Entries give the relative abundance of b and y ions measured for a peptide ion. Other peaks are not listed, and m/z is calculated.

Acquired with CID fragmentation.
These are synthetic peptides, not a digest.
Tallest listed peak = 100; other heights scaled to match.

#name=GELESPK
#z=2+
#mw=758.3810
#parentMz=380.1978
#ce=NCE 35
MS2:
147.1128 [1] [y1]
187.0713 [37] [b2]
230.6237 [1] [y4(2+)]
244.1656 [2] [y2]
287.1658 [5] [y5(2+)]
300.1554 [13] [b3]
331.1976 [11] [y3]
429.1980 [6] [b4]
460.2402 [28] [y4]
516.2300 [1] [b5]
573.3243 [100] [y5]
613.2828 [1] [b6]
702.3668 [1] [y6]
//

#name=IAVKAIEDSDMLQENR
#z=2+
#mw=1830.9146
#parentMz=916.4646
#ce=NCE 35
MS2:
284.1969 [2] [b3]
289.1619 [6] [y2]
412.2918 [9] [b4]
418.2045 [11] [y3]
464.2609 [1] [b9(2+)]
483.3289 [20] [b5]
496.7269 [1] [y8(2+)]
546.2631 [21] [y4]
554.2404 [1] [y9(2+)]
587.2946 [2] [b11(2+)]
596.4130 [26] [b6]
659.3471 [20] [y5]
675.3037 [1] [y11(2+)]
725.4556 [25] [b7]
772.3873 [2] [b14(2+)]
774.8698 [68] [y13(2+)]
790.3876 [49] [y6]
824.4040 [45] [y14(2+)]
829.4087 [2] [b15(2+)]
840.4825 [37] [b8]
859.9225 [12] [y15(2+)]
905.4146 [16] [y7]
927.5146 [3] [b9]
992.4466 [80] [y8]
1042.5415 [30] [b10]
1107.4735 [70] [y9]
1173.5820 [12] [b11]
1236.5161 [100] [y10]
1286.6660 [21] [b12]
1349.6002 [81] [y11]
1414.7246 [12] [b13]
1420.6373 [89] [y12]
1543.7672 [10] [b14]
1548.7323 [10] [y13]
1647.8007 [2] [y14]
1657.8102 [5] [b15]
1718.8378 [1] [y15]
//

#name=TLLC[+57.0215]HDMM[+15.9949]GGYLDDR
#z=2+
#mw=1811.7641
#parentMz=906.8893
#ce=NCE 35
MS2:
290.1459 [46] [y2]
328.2231 [5] [b3]
398.1852 [1] [y7(2+)]
405.1729 [14] [y3]
436.1937 [2] [b7(2+)]
488.2537 [4] [b4]
509.7114 [1] [b8(2+)]
518.2569 [18] [y4]
537.2231 [1] [y9(2+)]
538.2221 [1] [b9(2+)]
566.7328 [1] [b10(2+)]
625.3126 [18] [b5]
648.2645 [2] [b11(2+)]
663.2661 [40] [y11(2+)]
681.3203 [12] [y5]
738.3417 [15] [y6]
740.3396 [48] [b6]
743.2814 [83] [y12(2+)]
762.3200 [2] [b13(2+)]
795.3632 [55] [y7]
799.8234 [100] [y13(2+)]
819.8335 [2] [b14(2+)]
856.3655 [13] [y14(2+)]
871.3801 [36] [b7]
942.3986 [24] [y8]
1018.4155 [24] [b8]
1073.4391 [47] [y9]
1075.4369 [15] [b9]
1132.4584 [12] [b10]
1188.4659 [56] [y10]
1295.5217 [16] [b11]
1325.5249 [48] [y11]
1408.6058 [13] [b12]
1485.5555 [15] [y12]
1523.6327 [59] [b13]
1598.6396 [5] [y13]
1638.6597 [27] [b14]
//

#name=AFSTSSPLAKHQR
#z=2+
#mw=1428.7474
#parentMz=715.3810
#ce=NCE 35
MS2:
219.1128 [3] [b2]
303.1775 [13] [y2]
306.1448 [3] [b3]
407.1925 [1] [b4]
425.2563 [11] [y7(2+)]
440.2365 [58] [y3]
468.7723 [5] [y8(2+)]
494.2245 [2] [b5]
495.7664 [1] [b10(2+)]
512.2883 [5] [y9(2+)]
562.8122 [21] [y10(2+)]
564.2958 [2] [b11(2+)]
568.3314 [29] [y4]
581.2566 [3] [b6]
606.3282 [54] [y11(2+)]
628.3251 [3] [b12(2+)]
639.3685 [26] [y5]
678.3093 [2] [b7]
679.8624 [19] [y12(2+)]
752.4526 [6] [y6]
791.3934 [2] [b8]
849.5054 [100] [y7]
862.4305 [4] [b9]
936.5374 [37] [y8]
990.5255 [5] [b10]
1023.5694 [24] [y9]
1124.6171 [7] [y10]
1127.5844 [1] [b11]
1211.6492 [8] [y11]
1255.6429 [5] [b12]
//

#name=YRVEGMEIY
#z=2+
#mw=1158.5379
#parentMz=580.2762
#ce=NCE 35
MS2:
182.0812 [25] [y1]
295.1652 [33] [y2]
303.1557 [2] [b5(2+)]
320.1717 [3] [b2]
368.6760 [1] [b6(2+)]
419.2401 [5] [b3]
424.2078 [12] [y3]
433.1973 [13] [b7(2+)]
489.7393 [96] [b8(2+)]
498.7446 [1] [y8(2+)]
548.2827 [14] [b4]
555.2483 [2] [y4]
605.3042 [3] [b5]
612.2698 [4] [y5]
736.3447 [30] [b6]
741.3124 [3] [y6]
840.3808 [3] [y7]
865.3873 [91] [b7]
978.4713 [100] [b8]
996.4819 [1] [y8]
//

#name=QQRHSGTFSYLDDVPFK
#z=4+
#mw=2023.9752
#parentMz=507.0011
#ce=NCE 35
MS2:
147.1128 [1] [y1]
184.0997 [1] [b4(3+)]
196.1206 [1] [y3(2+)]
207.1164 [1] [b3(2+)]
213.1104 [1] [b5(3+)]
232.1175 [1] [b6(3+)]
257.1244 [1] [b2]
275.6459 [1] [b4(2+)]
294.1812 [1] [y2]
303.1683 [2] [y5(2+)]
319.1619 [1] [b5(2+)]
343.8335 [3] [b9(3+)]
347.6726 [1] [b6(2+)]
360.6818 [15] [y6(2+)]
391.2340 [26] [y3]
398.1880 [6] [b10(3+)]
398.1964 [6] [b7(2+)]
413.2256 [14] [b3]
417.2238 [35] [y7(2+)]
435.8827 [69] [b11(3+)]
471.7307 [3] [b8(2+)]
474.2250 [22] [b12(3+)]
490.3024 [9] [y4]
498.7555 [32] [y8(2+)]
512.5673 [2] [b13(3+)]
515.2466 [22] [b9(2+)]
538.2596 [1] [y14(3+)]
542.2715 [1] [y9(2+)]
545.5901 [19] [b14(3+)]
550.2845 [1] [b4]
577.9410 [2] [b15(3+)]
596.7783 [100] [b10(2+)]
605.3293 [15] [y5]
626.9638 [2] [b16(3+)]
637.3165 [1] [b5]
653.3204 [28] [b11(2+)]
666.3295 [1] [y11(2+)]
694.8403 [5] [y12(2+)]
710.8339 [3] [b12(2+)]
720.3563 [77] [y6]
738.3563 [1] [y13(2+)]
768.3473 [21] [b13(2+)]
795.3856 [1] [b7]
806.8857 [1] [y14(2+)]
817.8815 [2] [b14(2+)]
833.4404 [10] [y7]
866.4079 [1] [b15(2+)]
942.4540 [1] [b8]
996.5037 [1] [y8]
1083.5356 [1] [y9]
//

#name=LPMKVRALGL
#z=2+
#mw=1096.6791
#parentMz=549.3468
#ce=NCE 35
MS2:
189.1234 [1] [y2]
211.1441 [4] [b2]
265.1765 [1] [y5(2+)]
285.1776 [1] [b5(2+)]
302.2074 [1] [y3]
342.1846 [2] [b3]
363.2282 [1] [b6(2+)]
373.2445 [1] [y4]
378.7581 [4] [y7(2+)]
398.7467 [10] [b7(2+)]
444.2784 [13] [y8(2+)]
455.2888 [12] [b8(2+)]
470.2795 [6] [b4]
483.7995 [17] [b9(2+)]
492.8048 [100] [y9(2+)]
529.3456 [9] [y5]
569.3480 [2] [b5]
628.4141 [21] [y6]
725.4491 [2] [b6]
756.5090 [19] [y7]
796.4862 [3] [b7]
887.5495 [16] [y8]
909.5703 [1] [b8]
966.5917 [3] [b9]
984.6023 [3] [y9]
//

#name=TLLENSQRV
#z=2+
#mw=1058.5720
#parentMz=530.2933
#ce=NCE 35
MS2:
215.1390 [52] [b2]
245.1426 [1] [y4(2+)]
274.1874 [14] [y2]
302.1641 [2] [y5(2+)]
328.2231 [18] [b3]
402.2459 [12] [y3]
423.2274 [65] [y7(2+)]
457.2657 [19] [b4]
471.7538 [51] [b8(2+)]
479.7694 [6] [y8(2+)]
489.2780 [20] [y4]
571.3086 [6] [b5]
603.3209 [49] [y5]
658.3406 [3] [b6]
732.3635 [59] [y6]
786.3992 [4] [b7]
845.4476 [100] [y7]
942.5003 [1] [b8]
958.5316 [1] [y8]
//

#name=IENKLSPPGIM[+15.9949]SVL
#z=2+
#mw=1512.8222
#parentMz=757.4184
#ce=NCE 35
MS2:
231.1703 [1] [y2]
243.1339 [1] [b2]
318.2024 [1] [y3]
357.1768 [1] [b3]
465.2378 [2] [y4]
485.2718 [4] [b4]
525.3031 [1] [b10(2+)]
578.3218 [1] [y5]
579.3336 [1] [y11(2+)]
598.3559 [8] [b5]
635.3433 [2] [y6]
636.3550 [4] [y12(2+)]
642.3369 [3] [b12(2+)]
685.3879 [84] [b6]
691.8710 [20] [b13(2+)]
700.8763 [1] [y13(2+)]
732.3961 [6] [y7]
782.4407 [4] [b7]
829.4488 [100] [y8]
879.4935 [1] [b8]
916.4808 [10] [y9]
936.5149 [1] [b9]
1029.5649 [3] [y10]
1049.5990 [7] [b10]
1157.6599 [1] [y11]
1196.6344 [3] [b11]
1271.7028 [2] [y12]
1283.6664 [1] [b12]
1382.7349 [1] [b13]
1400.7454 [1] [y13]
//